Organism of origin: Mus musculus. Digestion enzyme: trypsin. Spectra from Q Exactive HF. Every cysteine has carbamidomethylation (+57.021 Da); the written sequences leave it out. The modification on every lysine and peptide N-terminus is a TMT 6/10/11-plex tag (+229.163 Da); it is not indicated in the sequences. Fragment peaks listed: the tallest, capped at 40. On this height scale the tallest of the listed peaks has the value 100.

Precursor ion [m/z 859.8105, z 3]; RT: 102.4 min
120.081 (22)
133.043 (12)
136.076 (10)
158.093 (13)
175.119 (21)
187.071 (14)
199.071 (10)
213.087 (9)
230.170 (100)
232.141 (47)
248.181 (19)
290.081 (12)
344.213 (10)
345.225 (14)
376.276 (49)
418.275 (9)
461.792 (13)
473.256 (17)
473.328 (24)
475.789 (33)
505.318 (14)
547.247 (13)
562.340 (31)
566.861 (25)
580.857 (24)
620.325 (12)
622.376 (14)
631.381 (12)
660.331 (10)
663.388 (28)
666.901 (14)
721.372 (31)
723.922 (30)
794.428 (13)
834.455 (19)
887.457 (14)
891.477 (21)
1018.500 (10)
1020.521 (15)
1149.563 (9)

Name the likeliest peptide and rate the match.
1. EKFSPLTANLMNLLAEN(deam)GR (confidence 99%)

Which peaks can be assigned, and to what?
y1 (175.12), y2 (232.14), y5 (547.25), y6 (660.33), y8 (887.46), y9 (1018.50), b4^2 (475.79), b6^2 (580.86), b7^2 (631.38), b8^2 (666.90), b9^2 (723.92), y1-NH3 (158.09), b7-H2O^2 (622.38), imm(F) (120.08), tag ion (230.17)

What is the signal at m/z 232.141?
The peak at m/z 232.141 is assigned to y2, which represents the last 2 residues (GR), charge 1+.

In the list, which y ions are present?
y1, y2, y5, y6, y8 and y9.

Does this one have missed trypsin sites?
The sequence shows 1: after K2.